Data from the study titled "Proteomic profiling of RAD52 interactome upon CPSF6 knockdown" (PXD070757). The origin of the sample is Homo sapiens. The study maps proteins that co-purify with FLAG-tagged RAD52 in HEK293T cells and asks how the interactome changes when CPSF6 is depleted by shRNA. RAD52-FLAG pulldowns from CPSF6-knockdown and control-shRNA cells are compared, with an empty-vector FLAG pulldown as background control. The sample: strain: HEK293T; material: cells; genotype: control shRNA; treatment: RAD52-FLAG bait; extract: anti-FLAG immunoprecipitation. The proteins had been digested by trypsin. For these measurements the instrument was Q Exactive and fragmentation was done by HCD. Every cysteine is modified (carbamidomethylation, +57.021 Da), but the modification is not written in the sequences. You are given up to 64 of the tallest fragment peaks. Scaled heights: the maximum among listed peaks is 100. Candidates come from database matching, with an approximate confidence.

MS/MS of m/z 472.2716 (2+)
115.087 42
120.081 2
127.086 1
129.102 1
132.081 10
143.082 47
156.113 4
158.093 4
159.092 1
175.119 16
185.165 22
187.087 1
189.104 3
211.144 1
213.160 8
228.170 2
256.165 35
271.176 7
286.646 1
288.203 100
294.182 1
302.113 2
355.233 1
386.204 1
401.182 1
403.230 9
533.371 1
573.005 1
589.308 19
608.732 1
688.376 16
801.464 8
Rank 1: [Carbamyl]-VLVWDLR [strong]
Modifications: carbamylation on the N-terminus | Calculated monoisotopic mass: 942.5287 Da | Precursor error: -0.1 ppm | Backbone bonds with an ion: 6 of 6 | From protein: Mitotic checkpoint protein BUB3 (BUB3, O43684) | Residues: 159-165 | Protein's organism: Homo sapiens | Precursor neutral mass: 942.529 Da | Order not fixed by the main ion series: none
Peak labels: a1+ at 115.087; b1+ at 143.082; y1-NH3+ at 158.093; imm W at 159.092; y1+ at 175.119; internal-LV-CO at 185.165; internal-LV at 213.160; a2+ at 228.170; b2+ at 256.165; y2-NH3+ at 271.176; y4-NH3++ at 286.646; y2+ at 288.203; internal-WD at 302.113; b3+ at 355.233; y3-NH3+ at 386.204; internal-VWD at 401.182; y3+ at 403.230; y4+ at 589.308; y5+ at 688.376; y6+ at 801.464